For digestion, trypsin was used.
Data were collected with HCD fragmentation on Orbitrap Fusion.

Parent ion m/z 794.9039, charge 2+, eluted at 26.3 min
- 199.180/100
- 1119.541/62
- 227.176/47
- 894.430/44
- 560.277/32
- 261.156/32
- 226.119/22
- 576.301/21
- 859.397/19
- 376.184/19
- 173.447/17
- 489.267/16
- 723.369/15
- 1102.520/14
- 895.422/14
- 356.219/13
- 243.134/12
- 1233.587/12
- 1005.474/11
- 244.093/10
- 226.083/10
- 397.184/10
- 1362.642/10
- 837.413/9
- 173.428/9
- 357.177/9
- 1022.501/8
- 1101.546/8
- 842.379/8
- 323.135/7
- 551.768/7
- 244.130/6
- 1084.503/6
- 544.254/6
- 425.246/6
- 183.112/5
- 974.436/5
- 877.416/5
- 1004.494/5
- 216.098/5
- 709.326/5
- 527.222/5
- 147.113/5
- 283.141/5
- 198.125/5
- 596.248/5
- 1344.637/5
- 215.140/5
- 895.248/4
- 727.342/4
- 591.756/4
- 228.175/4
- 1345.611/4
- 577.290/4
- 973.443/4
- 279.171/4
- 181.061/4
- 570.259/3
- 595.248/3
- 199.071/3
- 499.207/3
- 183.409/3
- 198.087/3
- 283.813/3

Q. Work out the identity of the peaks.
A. 147.11 is y1+, 261.16 is y2+, 376.18 is y3+, 489.27 is y4+, 576.30 is y5+, 723.37 is y6+, 837.41 is y7+, 894.43 is y8+, 1022.50 is y9+, 1119.54 is y10+, 560.28 is y10++, 1233.59 is y11+, 1362.64 is y12+, 227.18 is b2+, 356.22 is b3+, 244.13 is y2-NH3+, 877.42 is y8-NH3+, 1004.49 is y9-H2O+, 1005.47 is y9-NH3+, 1101.55 is y10-H2O+, 1102.52 is y10-NH3+, 551.77 is y10-NH3++, 1344.64 is y12-H2O+, 1345.61 is y12-NH3+, 199.18 is a2+, 198.13 is int PQ-CO, 215.14 is int IE-CO, 216.10 is int EN-CO, 226.08 is int EN-H2O, 226.12 is int PQ, 243.13 is int IE, 244.09 is int EN, 283.14 is int PQG, 357.18 is int IEN, 397.18 is int NPQG, 544.25 is int PQGNF

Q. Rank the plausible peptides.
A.
#1 IIENPQGNFSLDNK (prob. 99%)

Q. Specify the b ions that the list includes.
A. b2 and b3.